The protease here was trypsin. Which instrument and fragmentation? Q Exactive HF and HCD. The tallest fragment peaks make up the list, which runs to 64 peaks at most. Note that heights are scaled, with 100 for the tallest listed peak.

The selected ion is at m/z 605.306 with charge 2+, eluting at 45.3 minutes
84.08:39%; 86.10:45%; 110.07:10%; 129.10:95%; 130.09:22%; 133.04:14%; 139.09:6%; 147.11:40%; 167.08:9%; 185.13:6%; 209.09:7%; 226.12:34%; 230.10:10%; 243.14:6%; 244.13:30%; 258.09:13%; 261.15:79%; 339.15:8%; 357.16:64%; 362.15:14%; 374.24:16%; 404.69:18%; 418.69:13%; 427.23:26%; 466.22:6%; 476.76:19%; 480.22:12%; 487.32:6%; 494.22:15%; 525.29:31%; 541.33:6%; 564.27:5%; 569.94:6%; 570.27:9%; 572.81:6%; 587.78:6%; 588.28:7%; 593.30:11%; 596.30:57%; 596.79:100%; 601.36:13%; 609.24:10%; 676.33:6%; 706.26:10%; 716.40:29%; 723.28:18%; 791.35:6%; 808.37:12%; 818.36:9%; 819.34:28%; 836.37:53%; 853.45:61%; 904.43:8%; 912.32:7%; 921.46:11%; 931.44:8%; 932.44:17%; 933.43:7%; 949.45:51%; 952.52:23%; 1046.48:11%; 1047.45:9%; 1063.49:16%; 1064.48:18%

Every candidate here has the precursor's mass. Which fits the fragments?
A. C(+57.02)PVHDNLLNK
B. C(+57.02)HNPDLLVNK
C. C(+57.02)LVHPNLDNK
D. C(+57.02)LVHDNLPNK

A fits best. Number of matched b and y ions: 21 for A, 5 for B, 5 for C and 5 for D.

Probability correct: 0.99
Annotated peaks:
| m/z | ion |
|---|---|
| 147.11 | y1+ |
| 261.15 | y2+ |
| 374.24 | y3+ |
| 487.32 | y4+ |
| 601.36 | y5+ |
| 716.40 | y6+ |
| 853.45 | y7+ |
| 427.23 | y7++ |
| 952.52 | y8+ |
| 476.76 | y8++ |
| 525.29 | y9++ |
| 258.09 | b2+ |
| 357.16 | b3+ |
| 494.22 | b4+ |
| 609.24 | b5+ |
| 723.28 | b6+ |
| 362.15 | b6++ |
| 836.37 | b7+ |
| 418.69 | b7++ |
| 949.45 | b8+ |
| 1063.49 | b9+ |
| 129.10 | y1-H2O+ |
| 130.09 | y1-NH3+ |
| 243.14 | y2-H2O+ |
| 244.13 | y2-NH3+ |
| 339.15 | b3-H2O+ |
| 706.26 | b6-NH3+ |
| 818.36 | b7-H2O+ |
| 819.34 | b7-NH3+ |
| 931.44 | b8-H2O+ |
| 1046.48 | b9-NH3+ |
| 133.04 | a1+ |
| 230.10 | a2+ |
| 466.22 | a4+ |
| 808.37 | a7+ |
| 921.46 | a8+ |
| 596.30 | precursor-H2O++ |
| 596.79 | precursor-NH3++ |
| 480.22 | int(HDNL) |
| 84.08 | immonium K-NH3 |
| 86.10 | immonium L/I |
| 110.07 | immonium H |